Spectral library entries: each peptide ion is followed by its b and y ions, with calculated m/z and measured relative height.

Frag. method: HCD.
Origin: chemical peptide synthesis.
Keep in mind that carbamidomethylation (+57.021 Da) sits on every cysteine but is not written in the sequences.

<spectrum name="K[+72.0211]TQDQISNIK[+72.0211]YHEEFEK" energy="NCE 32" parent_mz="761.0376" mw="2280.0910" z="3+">
<peak_mz>147.113 273.132 276.155 302.171 337.161 341.158 393.703 409.688 423.224 430.230 437.219 491.219 545.257 550.783 552.266 591.277 647.819 650.841 673.315 681.309 704.841 748.357 786.399 800.902 804.899 818.368 865.423 868.928 873.431 926.442 981.431 987.474 990.471 1003.479 1040.995 1068.000 1100.558 1181.547 1294.631 1300.674 1408.674 1495.706 1608.790 1736.849 1851.876</peak_mz>
<rel_int>56 2 23 88 5 1 3 12 25 27 3 11 26 3 29 19 19 1 30 38 13 56 13 1 27 57 1 15 4 26 100 9 21 1 21 1 11 66 15 3 15 32 6 1 2</rel_int>
<assignment>"y1" "b4²⁺" "y2" "b2" "b5²⁺" "y5²⁺" "b6²⁺" "y6²⁺" "y3" "b3" "b7²⁺" "y7²⁺" "b4" "b9²⁺" "y4" "y8²⁺" "y9²⁺" "b10²⁺" "b5" "y5" "y10²⁺" "y11²⁺" "b6" "b12²⁺" "y12²⁺" "y6" "b13²⁺" "y13²⁺" "b7" "y14²⁺" "y7" "b8" "y15²⁺" "b15²⁺" "y16²⁺" "b16²⁺" "b9" "y8" "y9" "b10" "y10" "y11" "y12" "y13" "y14"</assignment>
</spectrum>

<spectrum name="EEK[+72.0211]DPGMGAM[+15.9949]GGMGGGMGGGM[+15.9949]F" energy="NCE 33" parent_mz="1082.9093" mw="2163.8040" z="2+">
<peak_mz>313.122 459.209 484.186 672.248 859.350 987.409 1681.632</peak_mz>
<rel_int>100 39 48 65 79 45 53</rel_int>
<assignment>"y2" "b3" "y5" "y7" "b7" "b9" "b17"</assignment>
</spectrum>

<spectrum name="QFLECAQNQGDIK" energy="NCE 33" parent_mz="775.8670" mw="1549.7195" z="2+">
<peak_mz>147.113 260.197 276.134 389.218 432.245 517.240 518.261 560.304 674.347 802.405 873.442 1033.473 1162.516 1275.600 1422.668</peak_mz>
<rel_int>40 56 60 41 33 7 10 24 50 34 58 100 78 67 5</rel_int>
<assignment>"y1" "y2" "b2" "b3" "y4" "y9²⁺" "b4" "y5" "y6" "y7" "y8" "y9" "y10" "y11" "y12"</assignment>
</spectrum>

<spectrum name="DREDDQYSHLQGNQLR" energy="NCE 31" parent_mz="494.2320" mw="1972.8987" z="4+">
<peak_mz>144.605 175.119 201.093 208.634 258.606 272.135 288.203 294.167 316.120 401.178 416.262 483.267 516.205 526.783 530.305 573.726 587.326 608.315 631.232 672.344 694.297 715.385 722.808 759.290 779.829 828.469 922.354 965.528 1009.386 1052.560 1259.529</peak_mz>
<rel_int>2 100 4 2 4 24 42 2 15 28 40 39 69 55 16 5 65 64 97 7 13 50 15 49 6 46 4 2 1 1 1</rel_int>
<assignment>"y2²⁺" "y1" "b3²⁺" "y3²⁺" "b4²⁺" "b2" "y2" "y5²⁺" "b5²⁺" "b3" "y3" "y8²⁺" "b4" "y9²⁺" "y4" "b9²⁺" "y5" "y10²⁺" "b5" "y11²⁺" "b11²⁺" "y6" "b12²⁺" "b6" "b13²⁺" "y7" "b7" "y8" "b8" "y9" "b10"</assignment>
</spectrum>

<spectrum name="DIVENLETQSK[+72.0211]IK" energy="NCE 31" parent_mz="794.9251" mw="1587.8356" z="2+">
<peak_mz>147.113 229.118 260.197 328.187 457.229 460.313 547.345 571.272 675.404 684.356 737.412 905.494 1018.578 1132.621 1261.663 1329.653 1360.732 1442.737</peak_mz>
<rel_int>46 100 8 17 13 7 10 7 3 9 5 46 22 12 11 1 17 1</rel_int>
<assignment>"y1" "b2" "y2" "b3" "b4" "y3" "y4" "b5" "y5" "b6" "y12²⁺" "y7" "y8" "y9" "y10" "b11" "y11" "b12"</assignment>
</spectrum>

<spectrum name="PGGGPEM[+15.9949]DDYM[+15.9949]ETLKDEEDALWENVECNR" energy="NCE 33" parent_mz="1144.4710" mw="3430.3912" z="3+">
<peak_mz>155.081 175.119 212.103 269.124</peak_mz>
<rel_int>53 61 100 82</rel_int>
<assignment>"b2" "y1" "b3" "b4"</assignment>
</spectrum>

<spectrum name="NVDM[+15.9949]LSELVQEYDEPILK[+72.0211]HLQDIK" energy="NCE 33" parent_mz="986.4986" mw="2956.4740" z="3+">
<peak_mz>147.113 214.119 260.197 329.146 375.224 476.181 503.282 533.816 589.265 616.366 638.885 676.297 703.406 753.425 760.920 805.340 842.451 906.973 918.424 953.541 971.002 1020.536 1066.625 1077.078 1179.710 1185.115 1241.657 1276.762 1405.805 1520.832 1683.895 1812.938 1940.996</peak_mz>
<rel_int>33 55 60 48 18 47 26 8 17 30 31 5 9 87 5 7 8 8 12 52 13 8 50 7 10 18 7 100 34 44 31 15 7</rel_int>
<assignment>"y1" "b2" "y2" "b3" "y3" "b4" "y4" "y8²⁺" "b5" "y5" "y10²⁺" "b6" "y11²⁺" "y6" "y12²⁺" "b7" "y13²⁺" "y14²⁺" "b8" "y7" "y15²⁺" "y16²⁺" "y8" "y17²⁺" "y9" "y19²⁺" "y20²⁺" "y10" "y11" "y12" "y13" "y14" "y15"</assignment>
</spectrum>

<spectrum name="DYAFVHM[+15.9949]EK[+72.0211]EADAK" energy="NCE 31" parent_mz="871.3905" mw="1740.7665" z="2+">
<peak_mz>147.113 218.150 279.098 333.177 350.135 404.214 497.203 533.257 573.758 596.271 605.266 623.293 733.330 733.373 813.877 1009.408 1009.451 1146.510 1209.525 1245.578 1392.646 1463.683 1524.631 1595.668</peak_mz>
<rel_int>52 83 34 29 100 18 34 6 13 2 6 10 22 8 6 6 4 28 7 3 1 1 4 4</rel_int>
<assignment>"y1" "y2" "b2" "y3" "b3" "y4" "b4" "y5" "y9²⁺" "b5" "b9²⁺" "y10²⁺" "b6" "y6" "y13²⁺" "b8" "y8" "y9" "b9" "y10" "y11" "y12" "b12" "b13"</assignment>
</spectrum>